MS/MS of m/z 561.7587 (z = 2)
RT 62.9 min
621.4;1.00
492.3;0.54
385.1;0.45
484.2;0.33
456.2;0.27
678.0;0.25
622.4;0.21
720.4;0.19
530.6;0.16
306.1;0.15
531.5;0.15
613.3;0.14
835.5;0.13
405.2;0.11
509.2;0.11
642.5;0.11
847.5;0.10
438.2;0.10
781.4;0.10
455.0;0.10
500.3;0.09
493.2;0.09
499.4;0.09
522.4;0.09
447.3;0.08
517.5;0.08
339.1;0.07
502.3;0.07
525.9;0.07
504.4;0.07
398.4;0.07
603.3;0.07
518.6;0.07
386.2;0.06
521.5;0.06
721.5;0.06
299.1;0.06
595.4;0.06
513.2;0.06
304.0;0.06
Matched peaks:
| m/z | ion |
|---|---|
| 306.1 | y2 |
| 405.2 | y3 |
| 492.3 | y4 |
| 621.4 | y5 |
| 720.4 | y6 |
| 835.5 | y7 |
| 502.3 | b5 |
| 385.1 | b4-H2O |
| 484.2 | b5-H2O |
| 613.3 | b6-H2O |
| 386.2 | b4-H2O M+1 |
| 493.2 | y4 M+1 |
| 622.4 | y5 M+1 |
| 721.5 | y6 M+1 |
Putative peptide: ESADVESVMR, 0.99
PTMs: none; Calculated mass: 1121.5023 Da; Error: +0.5 ppm; Matched intensity: 58%; Bond coverage: 6 of 9; Residues whose order the peaks leave open: E1-A3, M9-R10

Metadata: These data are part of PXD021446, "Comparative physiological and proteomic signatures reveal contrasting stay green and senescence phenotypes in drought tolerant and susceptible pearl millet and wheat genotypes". The study covers Triticum aestivum and [Pennisetum] glaucum subsp. monodii. Recorded for this sample: extract: total protein, SDS-PAGE pre-fractionated, in-gel tryptic digest. The proteins had been digested by trypsin. Acquired on LTQ Orbitrap Elite with CID. The fragment scans are low resolution (about ±0.5 m/z).